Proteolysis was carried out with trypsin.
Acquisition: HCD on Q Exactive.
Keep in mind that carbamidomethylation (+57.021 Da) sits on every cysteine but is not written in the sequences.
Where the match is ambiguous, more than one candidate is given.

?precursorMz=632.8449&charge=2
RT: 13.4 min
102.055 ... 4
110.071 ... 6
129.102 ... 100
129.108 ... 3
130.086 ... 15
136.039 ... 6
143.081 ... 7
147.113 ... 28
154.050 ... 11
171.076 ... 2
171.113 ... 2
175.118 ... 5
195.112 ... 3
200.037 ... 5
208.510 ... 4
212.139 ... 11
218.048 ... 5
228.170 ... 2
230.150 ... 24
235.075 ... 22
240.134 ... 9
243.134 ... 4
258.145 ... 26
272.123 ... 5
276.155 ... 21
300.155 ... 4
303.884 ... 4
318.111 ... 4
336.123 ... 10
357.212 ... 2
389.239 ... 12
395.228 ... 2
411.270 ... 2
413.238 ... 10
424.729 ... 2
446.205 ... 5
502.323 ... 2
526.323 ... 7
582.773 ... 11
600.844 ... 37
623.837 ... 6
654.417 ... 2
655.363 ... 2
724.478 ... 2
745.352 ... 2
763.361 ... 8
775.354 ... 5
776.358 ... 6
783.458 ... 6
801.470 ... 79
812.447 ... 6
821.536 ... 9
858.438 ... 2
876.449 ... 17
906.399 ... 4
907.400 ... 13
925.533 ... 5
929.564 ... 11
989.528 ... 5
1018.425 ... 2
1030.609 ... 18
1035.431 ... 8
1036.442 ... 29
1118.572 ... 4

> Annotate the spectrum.
147.113 = y1, 276.155 = y2, 389.239 = y3, 502.323 = y4, 801.470 = y7, 929.564 = y8, 1030.609 = y9, 235.075 = b2, 336.123 = b3, 763.361 = b7, 876.449 = b8, 989.528 = b9, 1118.572 = b10, 129.102 = y1-H2O, 130.086 = y1-NH3, 258.145 = y2-H2O, 783.458 = y7-H2O, 171.076 = b2-CH4SO, 272.123 = b3-CH4SO, 318.111 = b3-H2O, 446.205 = b4-H2O, 745.352 = b7-H2O, 812.447 = b8-CH4SO, 858.438 = b8-H2O, 925.533 = b9-CH4SO, 600.844 = p-CH4SO++, 623.837 = p-H2O++, 212.139 = internal TK-H2O, 230.150 = internal TK, 243.134 = internal IE, 300.155 = internal PTT, 413.238 = internal PTTI, 526.323 = internal PTTII, 655.363 = internal PTTIIE, 102.055 = imm E

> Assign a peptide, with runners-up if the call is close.
SM[+15.9949]TKPTTIIEK (99%)

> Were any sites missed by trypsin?
No missed cleavages.

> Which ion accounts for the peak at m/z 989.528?
The ion at m/z 989.528 is b9, corresponding to the first 9 residues (SMTKPTTII), charge 1+.

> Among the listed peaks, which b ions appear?
b2, b3, b7, b8, b9 and b10.

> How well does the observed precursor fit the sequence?
The expected m/z is 632.8445, making the error +0.6 ppm.